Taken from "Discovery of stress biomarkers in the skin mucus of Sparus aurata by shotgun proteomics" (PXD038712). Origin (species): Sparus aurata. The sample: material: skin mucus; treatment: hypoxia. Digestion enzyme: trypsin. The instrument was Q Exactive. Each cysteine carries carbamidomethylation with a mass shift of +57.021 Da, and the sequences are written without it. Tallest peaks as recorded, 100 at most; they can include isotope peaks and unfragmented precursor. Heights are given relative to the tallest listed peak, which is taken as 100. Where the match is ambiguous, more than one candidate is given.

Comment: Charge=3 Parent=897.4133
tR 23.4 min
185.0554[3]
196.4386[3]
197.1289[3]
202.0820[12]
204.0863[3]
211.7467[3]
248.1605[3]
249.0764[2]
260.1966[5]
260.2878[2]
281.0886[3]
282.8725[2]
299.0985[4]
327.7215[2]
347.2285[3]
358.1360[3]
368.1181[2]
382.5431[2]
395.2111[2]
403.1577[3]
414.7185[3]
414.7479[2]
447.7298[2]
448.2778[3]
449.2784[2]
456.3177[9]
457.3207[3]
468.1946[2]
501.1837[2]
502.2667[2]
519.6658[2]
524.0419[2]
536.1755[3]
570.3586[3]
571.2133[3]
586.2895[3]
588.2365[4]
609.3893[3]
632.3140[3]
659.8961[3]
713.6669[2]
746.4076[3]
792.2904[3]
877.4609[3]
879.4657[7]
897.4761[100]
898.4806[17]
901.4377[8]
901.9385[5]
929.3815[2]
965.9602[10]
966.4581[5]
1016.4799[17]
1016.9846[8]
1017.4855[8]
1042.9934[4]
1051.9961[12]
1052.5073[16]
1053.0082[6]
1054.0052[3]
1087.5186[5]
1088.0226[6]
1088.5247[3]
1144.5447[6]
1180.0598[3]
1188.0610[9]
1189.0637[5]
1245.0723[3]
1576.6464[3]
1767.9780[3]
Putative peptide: NSNSNAATESSESRAQENNENPVIK
Probability: 90%
Mods: none; Precursor error: +0.2 ppm; Bonds covered: 11 of 24; Species: Sparus aurata; Residues the ladder does not order: N1-S2, S10-E20, P22-V23, I24-K25
Labelled peaks: 185.0554: b2-NH3, 197.1289: PV internal, 202.0820: b2, 260.1966: y2, 299.0985: b3-NH3, 358.1360: ENN internal, 403.1577: b4, 456.3177: y4, 457.3207: y4 iso1, 570.3586: y5, 571.2133: b6-NH3, 588.2365: b6, 901.4377: y16^2+, 901.9385: y16^2+ iso1, 965.9602: y17^2+, 966.4581: y17^2+ iso1, 1016.4799: y18^2+, 1016.9846: y18^2+ iso1, 1017.4855: y18^2+ iso2, 1042.9934: y19-H2O^2+, 1051.9961: y19^2+, 1087.5186: y20^2+, 1088.0226: y20^2+ iso1, 1088.5247: y20^2+ iso2, 1144.5447: y21^2+, 1188.0610: y22^2+, 1245.0723: y23^2+